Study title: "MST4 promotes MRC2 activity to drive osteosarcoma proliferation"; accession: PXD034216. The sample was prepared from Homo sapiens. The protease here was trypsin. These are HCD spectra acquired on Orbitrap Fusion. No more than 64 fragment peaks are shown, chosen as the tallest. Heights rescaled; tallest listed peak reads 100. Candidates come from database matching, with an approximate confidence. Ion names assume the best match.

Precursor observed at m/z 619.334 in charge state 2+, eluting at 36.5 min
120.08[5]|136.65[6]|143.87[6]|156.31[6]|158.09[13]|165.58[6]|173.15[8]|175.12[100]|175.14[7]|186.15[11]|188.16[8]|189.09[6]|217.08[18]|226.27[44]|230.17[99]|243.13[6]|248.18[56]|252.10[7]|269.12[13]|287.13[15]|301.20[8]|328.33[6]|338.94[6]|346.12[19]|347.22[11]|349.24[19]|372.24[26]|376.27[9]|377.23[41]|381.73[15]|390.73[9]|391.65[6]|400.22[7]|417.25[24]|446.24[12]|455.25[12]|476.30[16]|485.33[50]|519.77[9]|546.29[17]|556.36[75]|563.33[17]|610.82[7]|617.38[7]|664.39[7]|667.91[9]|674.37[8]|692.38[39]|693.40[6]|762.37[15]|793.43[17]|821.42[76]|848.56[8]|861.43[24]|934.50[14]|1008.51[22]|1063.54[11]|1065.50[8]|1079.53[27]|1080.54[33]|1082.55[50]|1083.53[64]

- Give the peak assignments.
  175.12 y1 +R; 417.25 y3 +IE; 546.29 y4 +E; 762.37 y6 +SE; 861.43 y7 +V; 377.23 b1 +[TMT6plex]-F; 476.30 b2 +V; 563.33 b3 +S; 692.38 b4 +E; 821.42 b5 +E; 934.50 b6 +I; 1063.54 b7 +E; 158.09 y1-NH3; 287.13 y2-NH3; 400.22 y3-NH3; 674.37 b4-H2O; 349.24 a1; 664.39 a4; 793.43 a5; 610.82 parent-NH3++; 346.12 int(SEE); 120.08 imm F; 230.17 intact tag

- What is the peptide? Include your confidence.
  {"[TMT6plex]-FVSEEIER": "almost certain"}

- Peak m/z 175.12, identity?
  m/z 175.12 is identified as y1, representing the last residue (R), charge 1+.